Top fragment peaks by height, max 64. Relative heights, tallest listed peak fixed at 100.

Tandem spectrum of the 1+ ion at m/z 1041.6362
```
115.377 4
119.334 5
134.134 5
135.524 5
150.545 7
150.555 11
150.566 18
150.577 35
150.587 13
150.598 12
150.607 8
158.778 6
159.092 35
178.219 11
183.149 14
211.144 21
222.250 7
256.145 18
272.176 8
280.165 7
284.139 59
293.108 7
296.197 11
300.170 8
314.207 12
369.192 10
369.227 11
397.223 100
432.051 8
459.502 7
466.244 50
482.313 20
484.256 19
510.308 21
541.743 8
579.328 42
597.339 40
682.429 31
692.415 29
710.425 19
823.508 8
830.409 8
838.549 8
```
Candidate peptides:
1. LPWISILTV 0.99
Modifications: none; Elemental formula: C52H84N10O12; Monoisotopic mass: 1040.6270 Da; Precursor mass error: +1.8 ppm; Matched intensity: 66%; Bonds covered: 6 of 8
Fragment matches: immonium W 159.09, a_2 183.15, b_2 211.14, internal-PW-CO 256.15, internal-WI-CO 272.18, internal-PW 284.14, internal-WI 300.17, y_3-H2O 314.21, a_3 369.23, b_3 397.22, a_4 482.31, internal-PWIS 484.26, b_4 510.31, b_5-H2O 579.33, b_5 597.34, a_6 682.43, b_6-H2O 692.42, b_6 710.43, b_7 823.51

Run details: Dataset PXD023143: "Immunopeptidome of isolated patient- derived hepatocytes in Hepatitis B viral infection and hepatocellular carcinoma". Source organism: Homo sapiens. Recorded for this sample: extract: HLA-I bound peptides (immunoprecipitation). These peptides were analyzed without prior protease digestion. Acquired on Orbitrap Fusion Lumos with HCD.